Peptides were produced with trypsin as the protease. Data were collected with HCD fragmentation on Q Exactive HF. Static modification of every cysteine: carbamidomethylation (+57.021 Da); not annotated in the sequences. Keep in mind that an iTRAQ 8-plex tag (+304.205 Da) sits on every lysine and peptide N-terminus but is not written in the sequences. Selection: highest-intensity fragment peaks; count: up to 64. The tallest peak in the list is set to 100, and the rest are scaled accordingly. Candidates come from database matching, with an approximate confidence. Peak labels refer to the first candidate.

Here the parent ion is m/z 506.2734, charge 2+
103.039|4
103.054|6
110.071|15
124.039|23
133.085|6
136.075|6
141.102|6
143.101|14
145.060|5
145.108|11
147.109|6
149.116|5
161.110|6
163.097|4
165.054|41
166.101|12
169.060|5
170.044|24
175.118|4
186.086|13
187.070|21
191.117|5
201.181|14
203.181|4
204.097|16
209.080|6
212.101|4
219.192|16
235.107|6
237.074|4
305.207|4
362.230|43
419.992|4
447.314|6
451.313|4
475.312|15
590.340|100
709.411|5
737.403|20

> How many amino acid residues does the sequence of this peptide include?
It contains 7 residues.

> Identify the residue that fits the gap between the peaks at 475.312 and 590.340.
The difference is 115.028, which corresponds to aspartate (D), residue mass 115.027.

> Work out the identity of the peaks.
204.097 -> y2, 362.230 -> b1, 475.312 -> b2, 590.340 -> b3, 737.403 -> b4, 186.086 -> y2-18, 187.070 -> y2-17, 447.314 -> a2, 709.411 -> a4, 305.207 -> tag ion

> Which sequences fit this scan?
GIDFANA
Confidence: 95%